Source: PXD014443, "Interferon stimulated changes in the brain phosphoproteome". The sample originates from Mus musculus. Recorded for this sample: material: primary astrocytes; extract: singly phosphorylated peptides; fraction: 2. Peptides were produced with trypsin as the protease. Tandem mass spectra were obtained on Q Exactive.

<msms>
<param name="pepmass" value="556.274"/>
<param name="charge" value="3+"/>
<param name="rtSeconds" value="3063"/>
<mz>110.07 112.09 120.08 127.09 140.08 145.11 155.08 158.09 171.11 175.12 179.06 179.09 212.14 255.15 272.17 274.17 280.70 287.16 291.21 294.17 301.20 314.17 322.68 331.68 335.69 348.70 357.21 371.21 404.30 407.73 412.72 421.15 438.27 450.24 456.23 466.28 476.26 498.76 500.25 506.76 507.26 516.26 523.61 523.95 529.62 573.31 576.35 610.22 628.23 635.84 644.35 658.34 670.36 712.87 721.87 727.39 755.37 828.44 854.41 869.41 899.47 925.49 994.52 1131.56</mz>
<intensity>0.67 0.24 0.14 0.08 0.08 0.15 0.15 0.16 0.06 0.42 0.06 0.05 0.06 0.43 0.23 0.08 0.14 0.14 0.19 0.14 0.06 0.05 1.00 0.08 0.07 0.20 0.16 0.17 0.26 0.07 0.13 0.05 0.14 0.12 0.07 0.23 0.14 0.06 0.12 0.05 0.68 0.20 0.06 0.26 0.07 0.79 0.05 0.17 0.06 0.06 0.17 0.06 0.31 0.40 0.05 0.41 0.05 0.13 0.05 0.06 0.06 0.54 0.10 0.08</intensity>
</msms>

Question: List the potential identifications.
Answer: {"[+144.1021]-HRHS[+79.9663]PTGPPGFPR": "99%"}

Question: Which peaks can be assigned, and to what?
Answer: immonium H = 110.07 | immonium R-NH3 = 112.09 | immonium F = 120.08 | internal GP-CO = 127.09 | tag ion = 145.11 | internal GP = 155.08 | y1-NH3 = 158.09 | y1 = 175.12 | y2-NH3 = 255.15 | y2 = 272.17 | y5²⁺ = 287.16 | internal RH = 294.17 | b4-H3PO4²⁺ = 322.68 | y6²⁺ = 335.69 | b5-H3PO4²⁺ = 371.21 | b2 = 438.27 | b7-H3PO4²⁺ = 450.24 | y4 = 476.26 | b8-H3PO4²⁺ = 498.76 | internal PTGPPG = 507.26 | precursor-H3PO4³⁺ = 523.61 | y5 = 573.31 | b4-H3PO4 = 644.35 | y6 = 670.36 | y7 = 727.39 | y8 = 828.44 | b7-H3PO4 = 899.47 | y9 = 925.49 | y10-H3PO4 = 994.52 | y11-H3PO4 = 1131.56

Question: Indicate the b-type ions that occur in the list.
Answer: b2.

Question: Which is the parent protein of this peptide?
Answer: RNA-binding protein 10 (Rbm10, Q99KG3), residues 86 to 98.

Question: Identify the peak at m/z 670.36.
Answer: The peak at m/z 670.36 is y6: the last 6 residues (PPGFPR), charge 1+.